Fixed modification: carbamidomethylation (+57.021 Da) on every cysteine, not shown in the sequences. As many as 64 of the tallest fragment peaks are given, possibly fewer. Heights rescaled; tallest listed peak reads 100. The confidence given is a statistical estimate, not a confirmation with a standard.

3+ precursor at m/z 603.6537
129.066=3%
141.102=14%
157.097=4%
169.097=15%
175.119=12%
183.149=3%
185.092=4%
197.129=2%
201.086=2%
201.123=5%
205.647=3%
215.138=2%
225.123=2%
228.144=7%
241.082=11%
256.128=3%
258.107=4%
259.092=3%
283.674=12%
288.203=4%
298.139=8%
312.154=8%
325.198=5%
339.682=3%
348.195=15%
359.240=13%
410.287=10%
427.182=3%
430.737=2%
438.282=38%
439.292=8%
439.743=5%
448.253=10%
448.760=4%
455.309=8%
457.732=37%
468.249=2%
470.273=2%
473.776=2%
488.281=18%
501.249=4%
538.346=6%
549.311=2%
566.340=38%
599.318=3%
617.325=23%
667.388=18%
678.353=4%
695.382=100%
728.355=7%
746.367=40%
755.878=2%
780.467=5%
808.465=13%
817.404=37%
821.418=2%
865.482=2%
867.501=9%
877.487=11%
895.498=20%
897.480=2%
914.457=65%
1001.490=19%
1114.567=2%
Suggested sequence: RAPLQELSPAEEEALR 99%
Calculated mass: 1807.9428 Da; Source protein: 4-hydroxy-2-oxoglutarate aldolase, mitochondrial (HOGA1, Q86XE5); Species: Homo sapiens; Neutral mass: 1807.939 Da; Residues whose order the peaks leave open: R1-A2
Peak annotations: 175.119 (y1 +R), 288.203 (y2 +L), 359.240 (y3 +A), 488.281 (y4 +E), 617.325 (y5 +E), 746.367 (y6 +E), 817.404 (y7 +A), 914.457 (y8 +P), 457.732 (y8++), 1001.490 (y9 +S), 501.249 (y9++), 1114.567 (y10 +L), 228.144 (b2 +RA), 325.198 (b3 +P), 438.282 (b4 +L), 566.340 (b5 +Q), 283.674 (b5++), 695.382 (b6 +E), 348.195 (b6++), 808.465 (b7 +L), 895.498 (b8 +S), 448.253 (b8++), 470.273 (y4-H2O), 599.318 (y5-H2O), 728.355 (y6-H2O), 549.311 (b5-NH3), 678.353 (b6-NH3), 339.682 (b6-NH3++), 877.487 (b8-H2O), 439.743 (b8-NH3++), 410.287 (a4), 538.346 (a5), 667.388 (a6), 780.467 (a7), 867.501 (a8), 141.102 (internal AP-CO), 157.097 (internal SP-CO), 169.097 (internal AP), 185.092 (internal SP), 201.086 (internal AE), 201.123 (internal LS), 241.082 (internal EE-H2O), 256.128 (internal SPA), 258.107 (internal QE), 259.092 (internal EE), 298.139 (internal PAE), 427.182 (internal PAEE)

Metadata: The sample material stems from Homo sapiens. Fragmentation technique: HCD.